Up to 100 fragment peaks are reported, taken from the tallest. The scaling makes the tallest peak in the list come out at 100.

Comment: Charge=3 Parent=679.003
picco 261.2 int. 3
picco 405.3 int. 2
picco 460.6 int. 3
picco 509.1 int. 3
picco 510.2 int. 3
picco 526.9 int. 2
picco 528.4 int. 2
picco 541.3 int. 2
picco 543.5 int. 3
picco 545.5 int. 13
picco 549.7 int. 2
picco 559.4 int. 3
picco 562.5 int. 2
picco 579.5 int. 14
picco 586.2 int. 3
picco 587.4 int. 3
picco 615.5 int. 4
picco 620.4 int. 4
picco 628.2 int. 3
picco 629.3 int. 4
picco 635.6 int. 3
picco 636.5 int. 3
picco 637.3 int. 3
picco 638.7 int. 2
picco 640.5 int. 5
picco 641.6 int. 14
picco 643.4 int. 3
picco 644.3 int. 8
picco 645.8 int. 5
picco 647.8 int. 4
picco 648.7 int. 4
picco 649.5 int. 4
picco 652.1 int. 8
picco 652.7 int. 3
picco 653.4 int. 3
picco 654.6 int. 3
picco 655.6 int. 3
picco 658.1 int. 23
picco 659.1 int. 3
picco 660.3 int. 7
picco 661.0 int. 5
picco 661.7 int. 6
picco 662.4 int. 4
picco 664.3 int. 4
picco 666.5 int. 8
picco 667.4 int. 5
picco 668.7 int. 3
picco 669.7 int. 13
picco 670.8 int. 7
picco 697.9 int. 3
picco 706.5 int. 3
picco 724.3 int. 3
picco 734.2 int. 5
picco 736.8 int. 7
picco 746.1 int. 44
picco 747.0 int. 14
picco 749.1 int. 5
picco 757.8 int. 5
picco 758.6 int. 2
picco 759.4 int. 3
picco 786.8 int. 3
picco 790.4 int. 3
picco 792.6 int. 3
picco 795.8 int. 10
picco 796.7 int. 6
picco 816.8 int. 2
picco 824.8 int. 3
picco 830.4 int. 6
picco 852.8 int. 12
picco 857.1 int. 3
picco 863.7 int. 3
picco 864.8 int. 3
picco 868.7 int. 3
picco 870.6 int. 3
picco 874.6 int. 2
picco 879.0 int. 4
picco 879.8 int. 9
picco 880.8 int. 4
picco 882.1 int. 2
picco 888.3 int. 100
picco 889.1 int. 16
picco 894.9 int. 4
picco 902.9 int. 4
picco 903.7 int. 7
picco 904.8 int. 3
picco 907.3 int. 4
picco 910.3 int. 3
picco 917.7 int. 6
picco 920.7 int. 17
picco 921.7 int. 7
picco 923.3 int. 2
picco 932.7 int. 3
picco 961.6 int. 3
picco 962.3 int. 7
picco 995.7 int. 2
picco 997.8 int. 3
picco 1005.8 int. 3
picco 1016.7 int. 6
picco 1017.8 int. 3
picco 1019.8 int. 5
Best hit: IM[+15.9949]ANVPGW[+31.9898]VVGESVYHTK (85%)
Modified residues: oxidation on M2 and dioxidation on W8 | Molecular formula: C91H139N23O28S | Calculated mass: 2033.9881 Da | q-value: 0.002 | Neutral mass: 2033.987 Da | Stretches of unproven order: P6-V9, G11-K18
Annotated peaks: 888.3 (y16 2+); 746.1 (y13 2+); 920.7 (y8); 641.6 (y17 3+); 545.5 (b5); 852.8 (y15 2+); 795.8 (y14 2+); 921.7 (y8 iso1); 1016.7 (b9); 1017.8 (b9 iso1)

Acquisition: This one is from Selaginella moellendorffii. Sample details: run type: fraction series; material: green tissue; extract: native protein extract, size exclusion chromatography; fraction: SEC fraction 03. The protease used was trypsin. Which instrument? Orbitrap Fusion Lumos. The fragment scans are low resolution (about ±0.5 m/z).